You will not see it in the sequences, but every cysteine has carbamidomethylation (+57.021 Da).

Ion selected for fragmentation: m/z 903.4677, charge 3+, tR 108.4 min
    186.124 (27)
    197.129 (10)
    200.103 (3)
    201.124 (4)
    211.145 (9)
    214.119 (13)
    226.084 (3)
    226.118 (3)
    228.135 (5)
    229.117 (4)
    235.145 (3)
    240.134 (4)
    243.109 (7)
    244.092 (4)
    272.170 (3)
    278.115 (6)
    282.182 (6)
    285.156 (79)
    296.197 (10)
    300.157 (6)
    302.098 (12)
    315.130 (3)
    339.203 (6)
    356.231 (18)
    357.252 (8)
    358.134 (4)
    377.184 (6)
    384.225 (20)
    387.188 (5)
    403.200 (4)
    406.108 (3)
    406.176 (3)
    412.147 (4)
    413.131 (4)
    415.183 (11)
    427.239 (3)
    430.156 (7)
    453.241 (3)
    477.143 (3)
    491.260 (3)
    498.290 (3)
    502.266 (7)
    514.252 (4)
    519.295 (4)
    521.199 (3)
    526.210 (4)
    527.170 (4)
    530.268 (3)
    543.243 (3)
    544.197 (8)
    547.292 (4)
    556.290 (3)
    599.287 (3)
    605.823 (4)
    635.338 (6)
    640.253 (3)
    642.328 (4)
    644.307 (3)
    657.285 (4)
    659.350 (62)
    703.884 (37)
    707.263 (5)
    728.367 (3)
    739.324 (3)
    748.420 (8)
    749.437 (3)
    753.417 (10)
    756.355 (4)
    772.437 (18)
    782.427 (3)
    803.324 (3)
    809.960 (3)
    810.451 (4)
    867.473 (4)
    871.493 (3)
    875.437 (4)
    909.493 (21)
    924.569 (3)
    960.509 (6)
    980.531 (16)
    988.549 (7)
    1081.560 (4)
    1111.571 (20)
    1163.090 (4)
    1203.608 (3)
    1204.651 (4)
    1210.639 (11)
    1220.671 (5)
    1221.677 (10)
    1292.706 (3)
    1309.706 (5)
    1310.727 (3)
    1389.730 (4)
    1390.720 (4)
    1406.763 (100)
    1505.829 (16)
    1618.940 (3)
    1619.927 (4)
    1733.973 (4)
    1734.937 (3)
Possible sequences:
1) GINVYNQDADIVPVVMAHLPAGTSAR [almost certain, 99%]
Chemical formula: C118H190N34O37S; Calculated mass: 2707.3752 Da; Bond coverage: 16 of 25; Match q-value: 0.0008; Taxon: Bombyx mori; Observed mass: 2707.381 Da; Stretches of unproven order: G1-N3, N6-Q7, D8-A9, P20-A21, G22-R26
Interpreted peaks: {"491.260": "y5", "659.350": "y7", "772.437": "y8", "909.493": "y9", "980.531": "y10", "1111.571": "y11", "556.290": "y11++", "1210.639": "y12", "605.823": "y12++", "1309.706": "y13", "1406.763": "y14", "703.884": "y14++", "1505.829": "y15", "753.417": "y15++", "809.960": "y16++", "867.473": "y17++", "960.509": "y19++", "1081.560": "y21++", "1163.090": "y22++", "285.156": "b3", "384.225": "b4", "547.292": "b5", "642.328": "y7-NH3", "1389.730": "y14-NH3", "1203.608": "y23-H2O++", "530.268": "b5-NH3", "644.307": "b6-NH3", "356.231": "a4", "519.295": "a5", "186.124": "internal-NV-CO", "197.129": "internal-VP", "201.124": "internal-DI-CO", "211.145": "internal-LP", "214.119": "internal-NV", "226.118": "internal-PAG", "228.135": "internal-IN", "229.117": "internal-DI", "243.109": "internal-NQ", "244.092": "internal-QD", "278.115": "internal-YN", "282.182": "internal-LPA", "296.197": "internal-VPV", "300.157": "internal-ADI", "302.098": "internal-DAD", "315.130": "internal-QDA", "339.203": "internal-LPAG", "358.134": "internal-NQD", "377.184": "internal-NVY", "406.176": "internal-YNQ", "415.183": "internal-DADI", "427.239": "internal-PVVM", "430.156": "internal-QDAD", "521.199": "internal-YNQD", "635.338": "internal-PVVMAH"}

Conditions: Sample: Bombyx mori. Sample details: material: whole animal; time: egg, freshly laid (white); stage: egg. Protein cleavage by trypsin. Fragmentation by HCD; spectra measured on Orbitrap Exploris 480.